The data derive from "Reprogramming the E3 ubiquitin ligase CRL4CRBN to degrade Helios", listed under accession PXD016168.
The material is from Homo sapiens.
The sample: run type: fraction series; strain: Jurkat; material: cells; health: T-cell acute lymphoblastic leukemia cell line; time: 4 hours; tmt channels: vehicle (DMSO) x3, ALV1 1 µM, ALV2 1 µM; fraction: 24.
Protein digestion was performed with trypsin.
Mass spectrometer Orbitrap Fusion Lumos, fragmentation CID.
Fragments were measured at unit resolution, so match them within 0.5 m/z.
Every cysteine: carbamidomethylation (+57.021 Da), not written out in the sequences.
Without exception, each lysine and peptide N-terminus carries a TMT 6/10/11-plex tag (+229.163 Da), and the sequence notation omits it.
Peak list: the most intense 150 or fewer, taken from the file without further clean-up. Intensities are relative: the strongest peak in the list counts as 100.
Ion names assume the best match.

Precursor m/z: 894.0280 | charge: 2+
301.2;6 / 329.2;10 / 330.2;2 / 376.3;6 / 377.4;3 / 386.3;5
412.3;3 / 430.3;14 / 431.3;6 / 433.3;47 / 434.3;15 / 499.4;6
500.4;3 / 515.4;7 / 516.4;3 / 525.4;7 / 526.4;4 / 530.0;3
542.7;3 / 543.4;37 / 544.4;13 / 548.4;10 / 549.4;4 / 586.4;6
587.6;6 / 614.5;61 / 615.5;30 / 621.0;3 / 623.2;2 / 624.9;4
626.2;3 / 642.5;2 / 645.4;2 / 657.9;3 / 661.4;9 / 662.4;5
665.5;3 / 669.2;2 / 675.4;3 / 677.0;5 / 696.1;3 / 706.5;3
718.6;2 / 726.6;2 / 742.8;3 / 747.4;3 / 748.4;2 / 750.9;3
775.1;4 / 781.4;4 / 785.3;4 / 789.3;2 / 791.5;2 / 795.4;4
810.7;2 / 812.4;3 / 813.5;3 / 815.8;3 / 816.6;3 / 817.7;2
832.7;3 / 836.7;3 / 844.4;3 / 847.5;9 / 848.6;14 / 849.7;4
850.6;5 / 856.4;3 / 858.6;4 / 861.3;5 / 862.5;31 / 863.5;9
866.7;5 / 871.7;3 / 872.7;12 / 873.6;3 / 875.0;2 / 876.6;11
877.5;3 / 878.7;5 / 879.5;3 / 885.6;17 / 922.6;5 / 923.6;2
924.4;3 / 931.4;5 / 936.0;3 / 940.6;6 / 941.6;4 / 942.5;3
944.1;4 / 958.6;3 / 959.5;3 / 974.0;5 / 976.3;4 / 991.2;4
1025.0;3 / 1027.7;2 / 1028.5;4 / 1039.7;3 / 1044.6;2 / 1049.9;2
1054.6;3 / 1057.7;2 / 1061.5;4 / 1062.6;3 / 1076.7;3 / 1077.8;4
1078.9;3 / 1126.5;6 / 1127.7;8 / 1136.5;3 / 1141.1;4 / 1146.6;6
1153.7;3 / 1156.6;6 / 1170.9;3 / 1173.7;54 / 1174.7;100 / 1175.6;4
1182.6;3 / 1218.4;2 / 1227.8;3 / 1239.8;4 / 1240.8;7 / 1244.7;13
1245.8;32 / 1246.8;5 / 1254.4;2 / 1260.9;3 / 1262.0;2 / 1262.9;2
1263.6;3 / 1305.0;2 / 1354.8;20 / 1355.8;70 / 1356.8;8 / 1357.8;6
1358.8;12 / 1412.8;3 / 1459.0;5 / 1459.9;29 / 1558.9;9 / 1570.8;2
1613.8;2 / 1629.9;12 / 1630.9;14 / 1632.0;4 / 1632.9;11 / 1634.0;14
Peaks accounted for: 376.3 (y1 +K); 433.3 (y2 +G); 548.4 (y3 +D); 661.4 (y4 +L); 847.5 (y5 +W); 1076.7 (y7 +TQ); 1173.7 (y8 +P); 1244.7 (y9 +A); 1459.0 (y11 +TL); 329.2 (b1 +V); 430.3 (b2 +T); 543.4 (b3 +L); 614.5 (b4 +A); 940.6 (b7 +PTQ); 1239.8 (b9 +WL); 1354.8 (b10 +D); 958.6 (y6-NH3); 1156.6 (y8-NH3); 412.3 (b2-H2O); 525.4 (b3-H2O); 922.6 (b7-H2O); 301.2 (a1); 515.4 (a3); 586.4 (a4); 434.3 (y2 iso1); 544.4 (b3 iso1); 549.4 (y3 iso1); 615.5 (b4 iso1); 662.4 (y4 iso1); 941.6 (b7 iso1)
First choice: VTLAPTQWLDGK
Est. probability: 99%
Intensity explained: 36% | Bond coverage: 10 of 11 | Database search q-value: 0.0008